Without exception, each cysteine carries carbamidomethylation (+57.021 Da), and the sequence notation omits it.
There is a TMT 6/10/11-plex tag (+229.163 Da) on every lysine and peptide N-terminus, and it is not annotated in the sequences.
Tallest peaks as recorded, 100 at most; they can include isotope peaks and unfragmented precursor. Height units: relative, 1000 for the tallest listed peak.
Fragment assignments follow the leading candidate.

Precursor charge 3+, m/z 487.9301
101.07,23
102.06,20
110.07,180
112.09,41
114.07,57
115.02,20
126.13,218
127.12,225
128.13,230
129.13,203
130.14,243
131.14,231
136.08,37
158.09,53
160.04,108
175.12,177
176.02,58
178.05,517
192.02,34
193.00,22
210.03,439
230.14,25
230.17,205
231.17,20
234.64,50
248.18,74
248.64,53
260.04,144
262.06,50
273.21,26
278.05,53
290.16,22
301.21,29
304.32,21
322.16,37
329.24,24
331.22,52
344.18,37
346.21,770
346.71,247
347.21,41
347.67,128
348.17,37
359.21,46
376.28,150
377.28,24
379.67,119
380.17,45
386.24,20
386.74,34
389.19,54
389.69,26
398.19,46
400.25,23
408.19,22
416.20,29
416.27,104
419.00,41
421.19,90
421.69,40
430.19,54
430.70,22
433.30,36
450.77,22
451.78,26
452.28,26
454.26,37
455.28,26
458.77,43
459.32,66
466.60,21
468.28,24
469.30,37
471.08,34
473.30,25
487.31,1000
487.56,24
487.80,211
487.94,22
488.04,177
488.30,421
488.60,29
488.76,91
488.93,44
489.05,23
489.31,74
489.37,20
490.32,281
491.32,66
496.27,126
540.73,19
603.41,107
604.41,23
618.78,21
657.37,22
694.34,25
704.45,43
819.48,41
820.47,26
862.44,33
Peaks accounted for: 102.06 [imm(E)], 110.07 [imm(H)], 126.13 [tag reporter], 127.12 [tag reporter], 128.13 [tag reporter], 129.13 [tag reporter], 130.14 [tag reporter], 131.14 [tag reporter], 230.17 [cleaved tag], 231.17 [cleaved tag 13C], 248.64 [b2^2+], 322.16 [b3^2+], 331.22 [a1], 359.21 [b1], 376.28 [y1], 377.28 [y1 13C], 379.67 [b4^2+], 380.17 [b4^2+ 13C], 421.19 [b5-18^2+], 421.69 [b5-18^2+ 13C], 430.19 [b5^2+], 466.60 [precursor-64^3+], 468.28 [a2], 473.30 [y2-17], 490.32 [y2], 491.32 [y2 13C], 496.27 [b2], 603.41 [y3], 604.41 [y3 13C], 704.45 [y4], 819.48 [y5]
Proposed peptide: EHM[Oxidation]DTLNK, probability 99%
Modifications: oxidation on M3 | Chemical formula: C56[13C]8H106N14[15N]2O20S | Bonds covered: 7 of 7 | Measured neutral mass: 1460.768 Da

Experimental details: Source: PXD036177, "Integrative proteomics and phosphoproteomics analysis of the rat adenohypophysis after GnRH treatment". The origin of the sample is Rattus norvegicus. Conditions of this sample: material: adenohypophysis; multiplexed conditions: negative control and GnRH (gonadorelin) treated. Protease used: trypsin. For these measurements the instrument was Q Exactive HF and fragmentation was done by HCD.